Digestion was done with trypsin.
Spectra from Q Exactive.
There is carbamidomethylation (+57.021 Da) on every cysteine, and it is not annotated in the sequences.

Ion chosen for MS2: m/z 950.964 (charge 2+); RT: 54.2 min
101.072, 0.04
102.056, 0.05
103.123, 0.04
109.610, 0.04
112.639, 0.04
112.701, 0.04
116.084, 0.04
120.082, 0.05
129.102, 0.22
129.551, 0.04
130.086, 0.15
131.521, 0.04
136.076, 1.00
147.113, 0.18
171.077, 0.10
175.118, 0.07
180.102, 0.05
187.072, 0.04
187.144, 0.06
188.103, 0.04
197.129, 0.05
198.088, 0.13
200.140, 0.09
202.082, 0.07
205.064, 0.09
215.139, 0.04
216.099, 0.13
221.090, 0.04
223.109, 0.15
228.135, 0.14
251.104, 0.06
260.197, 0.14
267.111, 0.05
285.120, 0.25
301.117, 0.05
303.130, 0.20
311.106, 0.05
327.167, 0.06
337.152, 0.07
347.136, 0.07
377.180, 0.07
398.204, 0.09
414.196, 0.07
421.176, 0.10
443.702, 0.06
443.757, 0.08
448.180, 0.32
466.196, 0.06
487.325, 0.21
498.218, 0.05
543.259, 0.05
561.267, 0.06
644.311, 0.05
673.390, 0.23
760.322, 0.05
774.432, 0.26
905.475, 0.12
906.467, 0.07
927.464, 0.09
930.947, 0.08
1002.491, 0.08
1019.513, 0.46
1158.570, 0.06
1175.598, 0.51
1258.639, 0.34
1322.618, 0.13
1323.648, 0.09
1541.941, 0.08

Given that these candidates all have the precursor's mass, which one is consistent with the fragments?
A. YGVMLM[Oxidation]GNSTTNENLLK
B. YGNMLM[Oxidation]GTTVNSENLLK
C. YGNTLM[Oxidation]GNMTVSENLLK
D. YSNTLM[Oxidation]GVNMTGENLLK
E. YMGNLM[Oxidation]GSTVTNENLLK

D (YSNTLM[Oxidation]GVNMTGENLLK). Matched b and y fragment ions: 4 for A, 4 for B, 4 for C, 11 for D and 3 for E.

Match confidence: confident
Ion assignments:
| m/z | ion |
|---|---|
| 102.056 | imm(E) |
| 129.102 | y1-18 |
| 130.086 | y1-17 |
| 136.076 | imm(Y) |
| 147.113 | y1 |
| 187.072 | internal-GE |
| 187.144 | internal-TL-28 |
| 188.103 | internal-NT-28 |
| 197.129 | internal-TL-18 |
| 198.088 | internal-NT-18 |
| 200.140 | internal-NL-28 |
| 202.082 | internal-SN |
| 205.064 | internal-M[Oxidation]G |
| 215.139 | internal-TL |
| 216.099 | internal-NT |
| 223.109 | a2 |
| 228.135 | internal-NL |
| 251.104 | b2 |
| 260.197 | y2 |
| 285.120 | internal-SNT-18 |
| 301.117 | internal-GEN |
| 303.130 | internal-SNT |
| 337.152 | a3 |
| 347.136 | b3-18 |
| 414.196 | internal-GENL |
| 448.180 | b4-18 |
| 466.196 | b4 |
| 487.325 | y4 |
| 561.267 | b5-18 |
| 673.390 | y6 |
| 774.432 | y7 |
| 905.475 | y8 |
| 1002.491 | y9-17 |
| 1019.513 | y9 |
| 1158.570 | y11-17 |
| 1175.598 | y11 |
| 1258.639 | y12-64 |
| 1322.618 | y12 |